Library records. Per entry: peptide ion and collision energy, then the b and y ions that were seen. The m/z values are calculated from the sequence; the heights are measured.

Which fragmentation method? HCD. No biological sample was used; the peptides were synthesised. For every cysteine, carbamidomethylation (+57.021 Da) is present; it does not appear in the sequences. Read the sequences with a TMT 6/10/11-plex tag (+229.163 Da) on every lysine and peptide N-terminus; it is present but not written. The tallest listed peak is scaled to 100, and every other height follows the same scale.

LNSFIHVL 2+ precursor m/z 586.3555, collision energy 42
132.102 = 2 y1
231.170 = 3 y2
343.254 = 11 b1
368.229 = 4 y3
457.297 = 10 b2
471.274 = 3 b6(2+)
544.329 = 53 b3
691.398 = 100 b4
804.482 = 56 b5

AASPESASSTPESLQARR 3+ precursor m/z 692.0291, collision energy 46
175.119 = 38 y1
301.207 = 24 b1
331.220 = 1 y2
365.720 = 11 y6(2+)
372.244 = 34 b2
402.257 = 1 y3
459.276 = 100 b3
478.767 = 11 y8(2+)
529.291 = 2 y9(2+)
530.316 = 2 y4
556.329 = 5 b4
572.807 = 1 y10(2+)
616.323 = 2 y11(2+)
685.372 = 44 b5
695.358 = 3 y13(2+)
730.432 = 5 y6
772.404 = 22 b6
808.405 = 2 y15(2+)
843.441 = 10 b7
859.474 = 2 y7
930.473 = 4 b8
956.527 = 6 y8
1017.505 = 1 b9
1215.605 = 2 b11

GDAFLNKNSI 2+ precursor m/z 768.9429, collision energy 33
402.219 = 100 b2
473.256 = 20 b3
602.858 = 40 b7(2+)
620.324 = 40 b4
659.880 = 60 b8(2+)
690.435 = 20 y4
703.396 = 40 b9(2+)
733.408 = 20 b5
804.478 = 40 y5
1135.667 = 40 y8